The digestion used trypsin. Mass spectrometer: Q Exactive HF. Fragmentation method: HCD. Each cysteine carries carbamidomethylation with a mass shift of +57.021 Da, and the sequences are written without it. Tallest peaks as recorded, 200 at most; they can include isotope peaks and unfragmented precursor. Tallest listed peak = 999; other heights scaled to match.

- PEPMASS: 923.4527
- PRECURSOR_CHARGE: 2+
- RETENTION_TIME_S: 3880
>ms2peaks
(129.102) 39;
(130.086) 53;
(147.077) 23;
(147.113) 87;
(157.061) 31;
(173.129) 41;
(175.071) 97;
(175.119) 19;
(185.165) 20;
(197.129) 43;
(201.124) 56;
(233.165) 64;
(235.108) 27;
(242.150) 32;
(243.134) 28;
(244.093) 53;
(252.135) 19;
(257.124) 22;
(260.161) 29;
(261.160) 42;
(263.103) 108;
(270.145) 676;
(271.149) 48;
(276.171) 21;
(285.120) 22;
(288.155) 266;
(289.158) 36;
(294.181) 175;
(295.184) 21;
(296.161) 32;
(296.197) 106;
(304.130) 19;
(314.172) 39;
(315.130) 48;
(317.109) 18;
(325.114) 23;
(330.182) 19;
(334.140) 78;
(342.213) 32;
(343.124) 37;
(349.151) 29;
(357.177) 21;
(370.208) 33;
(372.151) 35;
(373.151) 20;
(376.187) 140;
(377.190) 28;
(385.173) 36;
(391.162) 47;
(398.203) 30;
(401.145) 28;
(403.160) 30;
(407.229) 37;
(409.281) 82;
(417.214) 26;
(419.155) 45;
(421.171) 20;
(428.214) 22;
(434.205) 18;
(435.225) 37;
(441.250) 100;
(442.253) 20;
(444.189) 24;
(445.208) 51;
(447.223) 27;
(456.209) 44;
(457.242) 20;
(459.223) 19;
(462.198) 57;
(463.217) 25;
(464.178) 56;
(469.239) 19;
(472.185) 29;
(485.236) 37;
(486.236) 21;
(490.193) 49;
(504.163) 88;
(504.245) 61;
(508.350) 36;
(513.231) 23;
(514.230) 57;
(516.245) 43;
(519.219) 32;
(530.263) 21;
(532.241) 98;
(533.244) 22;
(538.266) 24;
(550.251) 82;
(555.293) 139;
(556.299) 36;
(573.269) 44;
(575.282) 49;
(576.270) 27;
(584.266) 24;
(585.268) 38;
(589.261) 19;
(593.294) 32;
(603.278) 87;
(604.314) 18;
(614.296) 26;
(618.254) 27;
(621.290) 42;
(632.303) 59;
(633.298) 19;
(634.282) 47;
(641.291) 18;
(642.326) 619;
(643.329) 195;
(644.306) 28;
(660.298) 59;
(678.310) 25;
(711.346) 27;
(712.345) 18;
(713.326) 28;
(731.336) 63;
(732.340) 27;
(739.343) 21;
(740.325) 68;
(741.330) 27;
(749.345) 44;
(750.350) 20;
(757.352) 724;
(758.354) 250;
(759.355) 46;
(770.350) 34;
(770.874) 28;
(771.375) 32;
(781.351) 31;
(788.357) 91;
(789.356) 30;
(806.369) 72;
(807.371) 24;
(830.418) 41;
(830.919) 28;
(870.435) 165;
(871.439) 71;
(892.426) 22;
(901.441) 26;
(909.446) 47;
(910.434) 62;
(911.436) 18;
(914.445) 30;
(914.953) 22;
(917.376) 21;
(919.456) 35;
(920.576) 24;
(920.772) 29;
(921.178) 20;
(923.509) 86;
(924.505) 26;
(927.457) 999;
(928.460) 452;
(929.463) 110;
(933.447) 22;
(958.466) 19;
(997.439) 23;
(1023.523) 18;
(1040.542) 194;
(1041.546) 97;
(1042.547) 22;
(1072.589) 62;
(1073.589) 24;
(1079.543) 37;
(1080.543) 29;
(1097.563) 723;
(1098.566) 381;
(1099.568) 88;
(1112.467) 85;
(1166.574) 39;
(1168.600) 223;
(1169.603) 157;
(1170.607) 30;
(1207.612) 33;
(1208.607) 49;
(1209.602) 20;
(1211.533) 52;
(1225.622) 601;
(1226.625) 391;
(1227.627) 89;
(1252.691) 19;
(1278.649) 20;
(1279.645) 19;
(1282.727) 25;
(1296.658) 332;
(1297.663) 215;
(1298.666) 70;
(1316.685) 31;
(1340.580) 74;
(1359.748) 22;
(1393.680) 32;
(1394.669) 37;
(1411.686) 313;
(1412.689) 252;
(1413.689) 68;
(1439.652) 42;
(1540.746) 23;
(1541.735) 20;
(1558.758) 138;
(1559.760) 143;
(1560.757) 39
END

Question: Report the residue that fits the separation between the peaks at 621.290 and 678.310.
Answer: Measured gap 57.020 versus residue mass 57.021: a match to glycine (G).

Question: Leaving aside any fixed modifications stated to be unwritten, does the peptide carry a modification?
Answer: Yes. Modification entry: deamidation on N13.

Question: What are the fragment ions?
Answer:
y1-H2O 129.102
y1-NH3 130.086
a2 147.077
y1 147.113
b2-H2O 157.061
int(SI-CO) 173.129
b2 175.071
int(SI) 201.124
int(IF-CO) 233.165
int(FD-CO) 235.108
int(AGI) 242.150
int(DAG) 244.093
int(AGAG) 257.124
a3 260.161
int(IF) 261.160
int(FD) 263.103
b3-H2O 270.145
b3-H2O+i 271.149
y2-H2O 276.171
b3 288.155
b3+i 289.158
y2 294.181
y2+i 295.184
int(DAGA) 315.130
int(N(+0.98)SN) 317.109
int(FDA) 334.140
int(SNF) 349.151
int(IFD) 376.187
int(IFD)+i 377.190
int(FDAG) 391.162
a4 407.229
b4-H2O 417.214
b4 435.225
y3 441.250
y3+i 442.253
int(IFDA) 447.223
int(SIFD) 463.217
int(N(+0.98)SNF) 464.178
b5-H2O 532.241
b5-H2O+i 533.244
y4-NH3 538.266
b5 550.251
y4 555.293
y4+i 556.299
a6 593.294
b6-H2O 603.278
y12-H2O^2 604.314
b6 621.290
y5 642.326
y5+i 643.329
b7-H2O 660.298
b7 678.310
b8-H2O 731.336
b8-H2O+i 732.340
y6-H2O 739.343
y6-NH3 740.325
y6-NH3+i 741.330
b8 749.345
b8+i 750.350
y6 757.352
y6+i 758.354
y6+2i 759.355
y15-H2O^2 770.874
y15-NH3^2 771.375
b9-H2O 788.357
b9-H2O+i 789.356
b9 806.369
b9+i 807.371
y7 870.435
y7+i 871.439
b10-H2O 901.441
y8-H2O 909.446
y8-NH3 910.434
y8-NH3+i 911.436
precursor-H2O^2 914.445
precursor-H2O^2+i 914.953
b10 919.456
y8 927.457
y8+i 928.460
y8+2i 929.463
b11-H2O 958.466
y9-NH3 1023.523
y9 1040.542
y9+i 1041.546
y9+2i 1042.547
y10-H2O 1079.543
y10-H2O+i 1080.543
y10 1097.563
y10+i 1098.566
y10+2i 1099.568
y11 1168.600
y11+i 1169.603
y11+2i 1170.607
y12-H2O 1207.612
y12-H2O+i 1208.607
y12-H2O+2i 1209.602
y12 1225.622
y12+i 1226.625
y12+2i 1227.627
y13-H2O 1278.649
y13-H2O+i 1279.645
y13 1296.658
y13+i 1297.663
y13+2i 1298.666
y14-H2O 1393.680
y14-NH3 1394.669
y14 1411.686
y14+i 1412.689
y14+2i 1413.689
y15-H2O 1540.746
y15 1558.758
y15+i 1559.760
y15+2i 1560.757

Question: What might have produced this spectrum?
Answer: SSIFDAGAGIGLN(+0.98)SNFFK [99%]

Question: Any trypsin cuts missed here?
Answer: No site was missed.

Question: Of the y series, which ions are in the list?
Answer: y1, y2, y3, y4, y5, y6, y7, y8, y9, y10, y11, y12, y13, y14 and y15.

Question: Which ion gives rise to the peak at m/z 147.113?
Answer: m/z: 147.113 | Ion: y1 | Description: the last residue (K), charge 1+